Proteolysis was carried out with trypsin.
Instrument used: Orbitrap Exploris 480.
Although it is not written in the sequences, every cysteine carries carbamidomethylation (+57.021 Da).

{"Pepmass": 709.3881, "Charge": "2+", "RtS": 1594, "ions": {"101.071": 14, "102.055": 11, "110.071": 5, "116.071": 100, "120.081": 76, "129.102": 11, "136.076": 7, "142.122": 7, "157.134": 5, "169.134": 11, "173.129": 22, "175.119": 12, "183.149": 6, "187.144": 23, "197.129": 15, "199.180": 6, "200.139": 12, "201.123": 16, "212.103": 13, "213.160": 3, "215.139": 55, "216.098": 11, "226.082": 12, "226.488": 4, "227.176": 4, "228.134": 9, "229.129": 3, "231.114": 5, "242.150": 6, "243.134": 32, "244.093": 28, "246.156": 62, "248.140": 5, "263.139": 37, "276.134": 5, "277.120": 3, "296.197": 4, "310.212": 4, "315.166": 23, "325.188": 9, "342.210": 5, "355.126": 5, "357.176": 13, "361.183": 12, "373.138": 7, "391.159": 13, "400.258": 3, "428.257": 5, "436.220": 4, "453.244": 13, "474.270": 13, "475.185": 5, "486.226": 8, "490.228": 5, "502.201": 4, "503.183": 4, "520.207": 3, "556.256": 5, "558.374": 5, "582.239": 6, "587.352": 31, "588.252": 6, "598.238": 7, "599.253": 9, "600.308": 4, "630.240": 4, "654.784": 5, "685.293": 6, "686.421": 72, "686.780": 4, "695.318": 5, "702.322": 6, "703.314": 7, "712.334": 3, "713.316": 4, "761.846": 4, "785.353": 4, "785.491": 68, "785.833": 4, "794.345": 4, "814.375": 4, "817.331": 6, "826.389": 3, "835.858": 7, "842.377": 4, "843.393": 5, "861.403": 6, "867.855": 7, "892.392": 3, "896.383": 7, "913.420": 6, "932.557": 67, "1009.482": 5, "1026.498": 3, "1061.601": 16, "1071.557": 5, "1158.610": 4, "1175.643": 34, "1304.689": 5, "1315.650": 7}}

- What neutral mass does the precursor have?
  From (m/z − 1.00728) × 2 we get 1416.762 Da.

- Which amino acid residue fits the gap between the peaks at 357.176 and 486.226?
  The difference is 129.050, which corresponds to glutamate (E), residue mass 129.043.

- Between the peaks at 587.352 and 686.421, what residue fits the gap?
  Gap 99.069: valine (V), residue mass 99.068.

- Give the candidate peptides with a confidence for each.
  1. LENEFVVLLDAR: almost certain, 99%

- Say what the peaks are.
  102.06 is imm. E; 120.08 is imm. F; 175.12 is y1; 199.18 is int LL-CO; 213.16 is int VL; 215.14 is a2; 216.10 is int EN-CO; 226.08 is int EN-H2O; 227.18 is int LL; 229.13 is y2-NH3; 243.13 is b2; 244.09 is int EN; 246.16 is y2; 277.12 is int EF; 355.13 is int ENE-H2O; 357.18 is b3; 361.18 is y3; 373.14 is int ENE; 391.16 is int NEF; 474.27 is y4; 486.23 is b4; 490.23 is int NEFV; 520.21 is int ENEF; 587.35 is y5; 686.42 is y6; 785.49 is y7; 932.56 is y8; 1061.60 is y9; 1158.61 is y10-NH3; 1175.64 is y10; 1304.69 is y11

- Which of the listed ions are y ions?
  y1, y2, y3, y4, y5, y6, y7, y8, y9, y10 and y11.